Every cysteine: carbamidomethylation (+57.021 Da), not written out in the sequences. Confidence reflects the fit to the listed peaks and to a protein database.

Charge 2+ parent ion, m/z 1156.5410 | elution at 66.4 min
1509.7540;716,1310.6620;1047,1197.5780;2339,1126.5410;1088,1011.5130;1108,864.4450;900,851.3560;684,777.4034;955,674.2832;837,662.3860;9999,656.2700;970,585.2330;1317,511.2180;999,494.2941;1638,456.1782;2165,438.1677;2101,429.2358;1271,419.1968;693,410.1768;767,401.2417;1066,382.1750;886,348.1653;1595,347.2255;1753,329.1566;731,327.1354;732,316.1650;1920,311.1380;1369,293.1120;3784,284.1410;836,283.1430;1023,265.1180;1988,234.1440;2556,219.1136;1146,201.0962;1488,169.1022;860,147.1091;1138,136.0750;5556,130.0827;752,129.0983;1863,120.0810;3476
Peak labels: y_6 (662.3860) | imm. Y (136.0750) | b_2 (293.1120) | imm. F (120.0810) | y_2 (234.1440) | y_11 (1197.5780) | b_3 (456.1782) | b_3-18 (438.1677) | a_2 (265.1180) | internal PAF (316.1650) | y_3 (347.2255) | y_4 (494.2941) | internal YF (311.1380) | b_4-18 (585.2330) | internal FA (219.1136) | y_9 (1011.5130) | y_10 (1126.5410) | y_12 (1310.6620) | internal YF-28 (283.1430) | internal YFAE (511.2180) | b_5-18 (656.2700) | y_8 (864.4450) | internal YFA (382.1750) | b_5 (674.2832) | internal YY (327.1354) | y_14 (1509.7540)
Peptide call: EYYFAEAQIADFSDPAFISK
Match confidence: almost certain
Explained intensity: 78%
Bond coverage: 13 of 19
Protein: Heparin cofactor 2 (SERPIND1, P05546)
Protein positions: 242-261
Species: Homo sapiens
Precursor neutral mass: 2311.067 Da
Order not shown by the fragments: E1-Y2, F4-A5, A7-Q8, S13-D14, P15-A16, S19-K20

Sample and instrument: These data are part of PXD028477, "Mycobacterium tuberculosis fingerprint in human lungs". Species in the dataset: Homo sapiens and Mycobacterium tuberculosis H37Rv. Experimental condition: material: exhaled breath condensate; extract: total protein, trypsin digest. Protease used: trypsin. The instrument in this experiment was Q Exactive HF-X.